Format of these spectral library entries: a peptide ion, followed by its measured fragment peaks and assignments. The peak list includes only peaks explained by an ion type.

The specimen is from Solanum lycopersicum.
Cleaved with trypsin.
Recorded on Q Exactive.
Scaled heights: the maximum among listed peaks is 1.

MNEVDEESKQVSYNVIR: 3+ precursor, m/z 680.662
- 136.076[0.40] = Imm-Y
- 175.119[0.31] = y1
- 216.134[0.13] = internal SK
- 229.064[0.08] = b2-NH3
- 244.093[0.30] = internal NE
- 245.077[0.26] = internal DE
- 246.091[0.27] = b2
- 375.135[0.31] = b3
- 501.317[0.14] = y4
- 664.374[0.14] = y5
- 751.410[1.00] = y6
- 783.880[0.20] = y13++
- 833.438[0.12] = y14++
- 850.478[0.59] = y7
- 888.935[0.09] = y15-H2O++
- 897.953[0.13] = y15++
- 961.508[0.12] = y8-NH3
- 978.537[0.90] = y8
- 1106.628[0.11] = y9
- 1193.668[0.37] = y10
Posterior probability: 0.99